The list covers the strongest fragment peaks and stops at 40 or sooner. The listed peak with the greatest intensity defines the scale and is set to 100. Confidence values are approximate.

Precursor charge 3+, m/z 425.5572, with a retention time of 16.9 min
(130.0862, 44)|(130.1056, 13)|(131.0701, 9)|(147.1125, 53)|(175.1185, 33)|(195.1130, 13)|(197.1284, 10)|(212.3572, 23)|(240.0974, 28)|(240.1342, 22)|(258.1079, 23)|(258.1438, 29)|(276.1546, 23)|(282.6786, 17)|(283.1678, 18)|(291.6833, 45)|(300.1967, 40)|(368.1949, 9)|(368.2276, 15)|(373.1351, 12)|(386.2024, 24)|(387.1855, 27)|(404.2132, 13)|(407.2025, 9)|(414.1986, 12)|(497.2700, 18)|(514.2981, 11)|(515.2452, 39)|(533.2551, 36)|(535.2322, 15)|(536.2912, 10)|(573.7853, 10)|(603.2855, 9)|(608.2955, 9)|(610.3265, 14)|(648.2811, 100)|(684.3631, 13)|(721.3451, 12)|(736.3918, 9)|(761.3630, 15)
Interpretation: KKQELDEQEK
Estimated confidence: 0.99
PTMs: none
Chemical formula: C53H91N15O21
Monoisotopic mass: 1273.6514 Da
Precursor mass error: -1.3 ppm
Intensity explained: 59%
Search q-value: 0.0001
Protein: Structural maintenance of chromosomes flexible hinge domain-containing protein 1 (Smchd1, Q6P5D8)
Residues: 1942-1951
Residues whose order the peaks leave open: K2-E4
Marked peaks:
(130.0862, 44) (y1-NH3)|(130.1056, 13) (unknown)|(131.0701, 9) (unknown)|(147.1125, 53) (y1)|(175.1185, 33) (unknown)|(195.1130, 13) (unknown)|(197.1284, 10) (unknown)|(212.3572, 23) (unknown)|(240.0974, 28) (int QE-H2O)|(240.1342, 22) (unknown)|(258.1079, 23) (int QE)|(258.1438, 29) (y2-H2O)|(276.1546, 23) (y2)|(282.6786, 17) (unknown)|(283.1678, 18) (unknown)|(291.6833, 45) (unknown)|(300.1967, 40) (unknown)|(368.1949, 9) (unknown)|(368.2276, 15) (b3-NH3)|(373.1351, 12) (int DEQ)|(386.2024, 24) (y3-H2O)|(387.1855, 27) (y3-NH3)|(404.2132, 13) (y3)|(407.2025, 9) (unknown)|(414.1986, 12) (unknown)|(497.2700, 18) (b4-NH3)|(514.2981, 11) (b4)|(515.2452, 39) (y4-H2O)|(533.2551, 36) (y4)|(535.2322, 15) (unknown)|(536.2912, 10) (unknown)|(573.7853, 10) (y9++)|(603.2855, 9) (unknown)|(608.2955, 9) (unknown)|(610.3265, 14) (unknown)|(648.2811, 100) (y5)|(684.3631, 13) (unknown)|(721.3451, 12) (unknown)|(736.3918, 9) (unknown)|(761.3630, 15) (y6)

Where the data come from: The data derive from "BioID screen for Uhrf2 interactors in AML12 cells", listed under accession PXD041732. Sample source (organism): Mus musculus. Experimental condition: strain: AML12; material: hepatocyte cell line cells; genotype: doxycycline-inducible Uhrf2-BioID; treatment: doxycycline + MG-132; dose: doxycycline 10 ug/ml, MG-132 5 uM; medium: DMEM, 10% FBS, 1% penicillin/streptomycin, 50 uM biotin; extract: streptavidin pull-down of biotinylated proteins. Digestion protease: trypsin. Run on Q Exactive HF.